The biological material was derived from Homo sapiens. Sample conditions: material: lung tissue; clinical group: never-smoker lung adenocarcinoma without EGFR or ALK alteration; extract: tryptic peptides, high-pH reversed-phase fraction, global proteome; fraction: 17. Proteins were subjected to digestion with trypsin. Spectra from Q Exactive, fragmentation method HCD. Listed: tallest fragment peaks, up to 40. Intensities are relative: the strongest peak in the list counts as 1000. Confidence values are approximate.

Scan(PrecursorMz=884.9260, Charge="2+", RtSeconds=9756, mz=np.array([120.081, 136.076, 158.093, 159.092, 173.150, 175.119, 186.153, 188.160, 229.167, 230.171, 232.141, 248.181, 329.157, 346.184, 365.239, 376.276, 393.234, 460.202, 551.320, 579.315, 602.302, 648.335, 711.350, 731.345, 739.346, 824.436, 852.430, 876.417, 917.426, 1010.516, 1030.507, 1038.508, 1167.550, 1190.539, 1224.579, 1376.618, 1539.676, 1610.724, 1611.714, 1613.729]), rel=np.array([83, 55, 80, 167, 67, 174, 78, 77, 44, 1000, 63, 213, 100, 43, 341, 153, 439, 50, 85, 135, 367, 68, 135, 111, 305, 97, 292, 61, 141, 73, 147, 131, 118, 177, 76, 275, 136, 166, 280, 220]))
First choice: [TMT6plex]-YWC[Carbamidomethyl]LWEGAQNGR (confidence 0.99)
PTMs: a TMT 6/10/11-plex tag on the N-terminus and carbamidomethylation on C3; Mass error: +1.1 ppm; Share of listed intensity explained: 77%; Protein's organism: Homo sapiens
Fragment assignments: 136.076: imm Y | 158.093: y1-NH3 | 159.092: imm W | 175.119: y1 | 230.171: cleaved tag | 232.141: y2 | 329.157: y3-NH3 | 346.184: y3 | 365.239: a1 | 393.234: b1 | 460.202: internal WC[Carbamidomethyl]L | 551.320: a2 | 579.315: b2 | 602.302: y6 | 711.350: a3 | 731.345: y7 | 739.346: b3 | 824.436: a4 | 852.430: b4 | 876.417: parent-NH3++ | 917.426: y8 | 1010.516: a5 | 1030.507: y9 | 1038.508: b5 | 1167.550: b6 | 1190.539: y10 | 1224.579: b7 | 1376.618: y11